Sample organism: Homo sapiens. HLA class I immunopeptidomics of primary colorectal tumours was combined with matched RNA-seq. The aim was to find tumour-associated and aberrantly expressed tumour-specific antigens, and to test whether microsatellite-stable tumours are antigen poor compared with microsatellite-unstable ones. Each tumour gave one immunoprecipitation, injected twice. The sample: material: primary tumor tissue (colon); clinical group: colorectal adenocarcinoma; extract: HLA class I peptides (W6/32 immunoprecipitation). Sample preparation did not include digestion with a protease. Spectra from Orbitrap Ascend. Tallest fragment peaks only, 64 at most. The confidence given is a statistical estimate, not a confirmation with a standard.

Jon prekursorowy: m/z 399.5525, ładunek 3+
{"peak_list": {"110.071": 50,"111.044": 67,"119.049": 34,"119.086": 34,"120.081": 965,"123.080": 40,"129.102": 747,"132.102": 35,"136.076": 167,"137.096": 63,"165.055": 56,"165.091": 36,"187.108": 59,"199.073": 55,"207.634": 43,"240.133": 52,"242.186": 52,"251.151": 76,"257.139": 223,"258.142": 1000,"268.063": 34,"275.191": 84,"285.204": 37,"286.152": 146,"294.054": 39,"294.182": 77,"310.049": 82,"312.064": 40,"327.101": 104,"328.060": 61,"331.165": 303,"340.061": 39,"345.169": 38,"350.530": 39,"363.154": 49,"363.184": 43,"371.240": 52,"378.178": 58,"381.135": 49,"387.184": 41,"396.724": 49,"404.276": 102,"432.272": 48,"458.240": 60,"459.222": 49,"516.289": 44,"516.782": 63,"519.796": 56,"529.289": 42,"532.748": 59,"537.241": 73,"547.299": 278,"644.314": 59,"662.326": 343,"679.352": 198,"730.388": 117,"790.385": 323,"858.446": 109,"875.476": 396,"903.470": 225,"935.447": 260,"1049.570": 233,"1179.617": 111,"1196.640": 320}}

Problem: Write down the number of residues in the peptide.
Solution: Its length is 9 residues.

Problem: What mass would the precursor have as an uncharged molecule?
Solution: The neutral mass is 1195.636 Da, from (m/z − 1.00728) × 3.

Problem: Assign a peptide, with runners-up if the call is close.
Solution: RKFDDQLKF
Reliability: firm, 99%

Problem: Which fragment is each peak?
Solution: immonium F = 120.081, a7 = 875.476, b5 = 662.326, b6 = 790.385, prec = 1196.640, b4 = 547.299, b7 = 903.470, a3 = 404.276, y2 = 294.182, b5-H2O = 644.314, b3 = 432.272, b8++ = 516.289, b3-H2O++ = 207.634, b4-H2O = 529.289, b6-NH3++ = 387.184, b2 = 285.204

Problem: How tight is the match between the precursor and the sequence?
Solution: The calculated m/z comes out at 399.5523, for an error of +0.6 ppm.

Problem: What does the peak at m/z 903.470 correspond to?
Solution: The signal at m/z 903.470 corresponds to b7, namely the first 7 residues (RKFDDQL), charge 1+.

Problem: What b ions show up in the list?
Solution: b2, b3, b4, b5, b6, b7 and b8.

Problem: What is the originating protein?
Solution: Rho GTPase-activating protein 5 (ARHGAP5, Q13017), residues 171 to 179.